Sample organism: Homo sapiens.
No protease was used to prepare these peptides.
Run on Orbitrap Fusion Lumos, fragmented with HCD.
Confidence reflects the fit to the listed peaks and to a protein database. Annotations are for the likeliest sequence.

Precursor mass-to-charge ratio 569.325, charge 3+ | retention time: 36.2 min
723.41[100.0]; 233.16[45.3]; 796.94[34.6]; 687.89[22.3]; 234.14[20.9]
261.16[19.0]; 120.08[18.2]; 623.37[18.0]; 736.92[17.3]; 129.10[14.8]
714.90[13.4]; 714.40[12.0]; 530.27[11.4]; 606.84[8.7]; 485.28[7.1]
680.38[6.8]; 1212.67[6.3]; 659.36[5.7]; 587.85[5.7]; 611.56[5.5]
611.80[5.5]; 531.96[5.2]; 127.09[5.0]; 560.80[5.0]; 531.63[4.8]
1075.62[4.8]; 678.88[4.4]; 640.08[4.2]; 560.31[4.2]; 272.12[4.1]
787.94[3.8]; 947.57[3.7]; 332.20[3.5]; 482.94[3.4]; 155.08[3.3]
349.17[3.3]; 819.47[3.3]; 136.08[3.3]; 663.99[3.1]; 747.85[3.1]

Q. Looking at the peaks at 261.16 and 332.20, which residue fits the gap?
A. That is a gap of 71.04, so it matches alanine (A) (residue mass 71.04).

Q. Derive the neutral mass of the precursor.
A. With 1.00728 as the proton mass, (m/z − 1.00728) × 3 = 1704.953 Da.

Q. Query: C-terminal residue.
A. Lysine, symbol K.

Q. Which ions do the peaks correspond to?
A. imm F 120.08; y1-H2O 129.10; a2 233.16; y2 234.14; b2 261.16; internal AEA 272.12; b3 332.20; y3 349.17; y14(3+) 531.63; y14(3+) M+1 531.96; y10(2+) 587.85; y11(2+) 623.37; y12-H2O(2+) 678.88; y12(2+) 687.89; y13-H2O(2+) 714.40; y13-H2O(2+) M+1 714.90; y13(2+) 723.41; b13(2+) 736.92; y14-H2O(2+) 787.94; y14(2+) 796.94; y7 819.47; y8 947.57; y9 1075.62

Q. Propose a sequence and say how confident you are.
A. LFAEAVQKSRKVDSK
P(correct): 0.99